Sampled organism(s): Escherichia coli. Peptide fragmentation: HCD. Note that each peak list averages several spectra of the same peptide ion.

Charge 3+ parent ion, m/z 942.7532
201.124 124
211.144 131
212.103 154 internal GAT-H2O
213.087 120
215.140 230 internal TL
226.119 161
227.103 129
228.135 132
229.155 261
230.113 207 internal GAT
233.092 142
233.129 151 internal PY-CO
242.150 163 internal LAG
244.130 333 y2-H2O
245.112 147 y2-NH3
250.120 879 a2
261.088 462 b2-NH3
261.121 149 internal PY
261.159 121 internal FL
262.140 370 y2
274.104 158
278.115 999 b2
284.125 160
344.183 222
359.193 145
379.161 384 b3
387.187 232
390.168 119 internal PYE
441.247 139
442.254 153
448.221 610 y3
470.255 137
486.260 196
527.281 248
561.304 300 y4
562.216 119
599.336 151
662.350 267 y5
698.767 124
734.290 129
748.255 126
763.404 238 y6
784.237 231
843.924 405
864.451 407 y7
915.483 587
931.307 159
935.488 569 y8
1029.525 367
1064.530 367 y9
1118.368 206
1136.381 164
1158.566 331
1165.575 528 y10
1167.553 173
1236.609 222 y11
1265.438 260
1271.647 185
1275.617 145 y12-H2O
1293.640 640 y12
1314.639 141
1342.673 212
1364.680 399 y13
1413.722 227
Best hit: NYTPYEGD[Methylthio]ESFLAGATEATTTLWDK
Confidence: 0.99
Modified residues: methylthio (MMTS) blocking on D8
Elemental formula: C125H180N28O45S
Calculated mass: 2825.2378 Da
Explained intensity: 57%
Protein: Formate acetyltransferase 1 (pflB, P09373)
Taxon: Escherichia coli
Residues whose order the peaks leave open: N1-Y2, P4-L12, D24-K25